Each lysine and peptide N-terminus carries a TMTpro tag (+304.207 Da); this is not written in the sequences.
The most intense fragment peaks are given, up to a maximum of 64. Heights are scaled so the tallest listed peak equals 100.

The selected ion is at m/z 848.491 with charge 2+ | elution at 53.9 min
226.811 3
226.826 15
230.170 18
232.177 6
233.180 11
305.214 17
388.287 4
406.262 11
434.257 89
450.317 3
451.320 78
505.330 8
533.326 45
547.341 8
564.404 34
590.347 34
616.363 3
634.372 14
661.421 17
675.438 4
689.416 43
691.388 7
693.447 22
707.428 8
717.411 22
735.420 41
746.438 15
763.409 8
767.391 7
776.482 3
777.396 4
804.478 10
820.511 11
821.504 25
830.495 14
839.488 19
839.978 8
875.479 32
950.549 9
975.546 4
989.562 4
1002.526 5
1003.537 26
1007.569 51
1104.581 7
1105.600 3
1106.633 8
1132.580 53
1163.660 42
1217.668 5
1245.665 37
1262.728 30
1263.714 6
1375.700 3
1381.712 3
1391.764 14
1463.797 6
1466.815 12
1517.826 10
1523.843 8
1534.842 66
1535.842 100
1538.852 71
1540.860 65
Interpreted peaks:
m/z 451.320: y1 +K
m/z 564.404: y2 +I
m/z 693.447: y3 +E
m/z 821.504: y4 +Q
m/z 950.549: y5 +E
m/z 1007.569: y6 +G
m/z 1106.633: y7 +V
m/z 1163.660: y8 +G
m/z 1262.728: y9 +V
m/z 434.257: b1 +E
m/z 533.326: b2 +V
m/z 590.347: b3 +G
m/z 689.416: b4 +V
m/z 746.438: b5 +G
m/z 875.479: b6 +E
m/z 1003.537: b7 +Q
m/z 1132.580: b8 +E
m/z 1245.665: b9 +I
m/z 675.438: y3-H2O
m/z 804.478: y4-NH3
m/z 989.562: y6-H2O
m/z 406.262: a1
m/z 505.330: a2
m/z 661.421: a4
m/z 975.546: a7
m/z 1104.581: a8
m/z 1217.668: a9
m/z 839.488: prec-H2O^2+
m/z 839.978: prec-NH3^2+
m/z 305.214: whole tag
Ranked matches:
1. EVGVGEQEIK (0.99)
Modified residues: only the fixed ones
Molecular formula: C62[13C]14H128N14[15N]4O24
Taxon: Bdellovibrio bacteriovorus

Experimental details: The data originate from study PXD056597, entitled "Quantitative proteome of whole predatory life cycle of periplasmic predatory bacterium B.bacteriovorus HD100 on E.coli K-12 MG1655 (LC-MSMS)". The sample material stems from Bdellovibrio bacteriovorus HD100. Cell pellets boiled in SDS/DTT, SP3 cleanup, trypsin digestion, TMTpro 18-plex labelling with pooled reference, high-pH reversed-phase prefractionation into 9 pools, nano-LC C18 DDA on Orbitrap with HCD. Recorded for this sample: strain: HD100 and K-12 MG1655; material: cell pellet; genotype: wild type; medium: Ca/HEPES buffer. Digestion of the proteins employed trypsin. Analysis was carried out on Orbitrap Fusion Lumos.